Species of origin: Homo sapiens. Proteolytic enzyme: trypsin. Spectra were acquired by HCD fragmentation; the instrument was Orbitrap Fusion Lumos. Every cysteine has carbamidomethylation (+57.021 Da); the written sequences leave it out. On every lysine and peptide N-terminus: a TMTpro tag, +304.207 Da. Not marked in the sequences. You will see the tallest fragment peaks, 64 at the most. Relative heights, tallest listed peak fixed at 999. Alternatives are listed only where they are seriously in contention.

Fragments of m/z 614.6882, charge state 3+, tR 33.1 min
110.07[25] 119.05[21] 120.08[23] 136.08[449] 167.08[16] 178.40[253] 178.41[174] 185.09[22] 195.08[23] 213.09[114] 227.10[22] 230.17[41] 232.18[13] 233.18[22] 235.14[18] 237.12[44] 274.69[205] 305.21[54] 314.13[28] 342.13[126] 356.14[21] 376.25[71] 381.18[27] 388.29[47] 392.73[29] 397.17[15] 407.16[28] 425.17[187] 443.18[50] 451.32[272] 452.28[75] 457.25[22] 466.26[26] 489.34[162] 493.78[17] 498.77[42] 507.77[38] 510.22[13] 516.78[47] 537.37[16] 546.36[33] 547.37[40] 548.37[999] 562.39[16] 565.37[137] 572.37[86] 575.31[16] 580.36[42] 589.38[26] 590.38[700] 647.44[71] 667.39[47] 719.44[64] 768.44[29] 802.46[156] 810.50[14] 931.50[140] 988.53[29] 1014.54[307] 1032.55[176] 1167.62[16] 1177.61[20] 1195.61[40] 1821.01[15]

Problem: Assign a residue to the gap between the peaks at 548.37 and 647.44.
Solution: Gap: 99.07 | Match: valine (V) | Residue mass: 99.07

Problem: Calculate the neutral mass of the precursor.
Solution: M = (m/z − 1.00728) × 3 = 1841.043 Da.

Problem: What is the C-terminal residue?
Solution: The residue is lysine (K).

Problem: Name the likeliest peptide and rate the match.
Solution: ALTPDETYVPK
Reliability: high, 99%
Could also be: none close

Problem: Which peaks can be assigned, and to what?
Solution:
y1 +K	451.32
y2 +P	548.37
y2++	274.69
y3 +V	647.44
y4 +Y	810.50
b1 +A	376.25
b2 +L	489.34
b3 +T	590.38
b5 +PD	802.46
b6 +E	931.50
b7 +T	1032.55
b8 +Y	1195.61
b3-H2O	572.37
b7-H2O	1014.54
b8-H2O	1177.61
a3	562.39
a8	1167.62
PD-CO internal	185.09
PD internal	213.09
TPD internal	314.13
PDE internal	342.13
TPDE internal	443.18
immonium Y	136.08
cleaved tag	305.21